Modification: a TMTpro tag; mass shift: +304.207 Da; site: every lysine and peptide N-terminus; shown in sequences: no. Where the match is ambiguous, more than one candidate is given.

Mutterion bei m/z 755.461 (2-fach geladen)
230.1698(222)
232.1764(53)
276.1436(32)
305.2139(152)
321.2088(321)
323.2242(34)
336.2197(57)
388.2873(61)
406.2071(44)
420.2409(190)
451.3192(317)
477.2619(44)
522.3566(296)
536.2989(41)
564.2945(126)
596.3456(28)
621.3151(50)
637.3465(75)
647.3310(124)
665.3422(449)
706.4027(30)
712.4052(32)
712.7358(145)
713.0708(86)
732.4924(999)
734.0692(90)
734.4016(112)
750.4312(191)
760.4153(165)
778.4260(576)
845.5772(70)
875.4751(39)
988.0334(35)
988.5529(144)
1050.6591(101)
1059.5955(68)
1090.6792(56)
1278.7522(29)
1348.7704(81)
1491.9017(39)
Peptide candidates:
  DGSTIPIAK [99%]
PTMs: only the fixed ones | Molecular formula: C55[13C]14H118N12[15N]4O20 | Explained intensity: 71% | Bonds covered: 8 of 8 | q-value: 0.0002 | Protein match: Beta-Ala-His dipeptidase (Cndp1, Q8BUG2) | Order not fixed by the main ion series: none
Fragment annotation:
451.3192: y1
522.3566: y2
732.4924: y4
845.5772: y5
1090.6792: y8
420.2409: b1
477.2619: b2
564.2945: b3
665.3422: b4
778.4260: b5
875.4751: b6
988.5529: b7
1059.5955: b8
647.3310: b4-H2O
760.4153: b5-H2O
536.2989: a3
637.3465: a4
750.4312: a5
305.2139: intact tag

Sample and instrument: The sample under study is from Mus musculus. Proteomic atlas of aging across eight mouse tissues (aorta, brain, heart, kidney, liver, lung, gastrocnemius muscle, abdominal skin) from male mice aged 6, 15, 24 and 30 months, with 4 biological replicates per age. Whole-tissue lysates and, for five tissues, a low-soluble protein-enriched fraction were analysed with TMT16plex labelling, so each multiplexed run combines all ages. The sample: strain: C57BL/6J; genotype: wild type; mixed in run: ages 6, 15, 24 and 30 months. Proteins were cut into peptides with trypsin. Analysis was carried out on Orbitrap Fusion Lumos.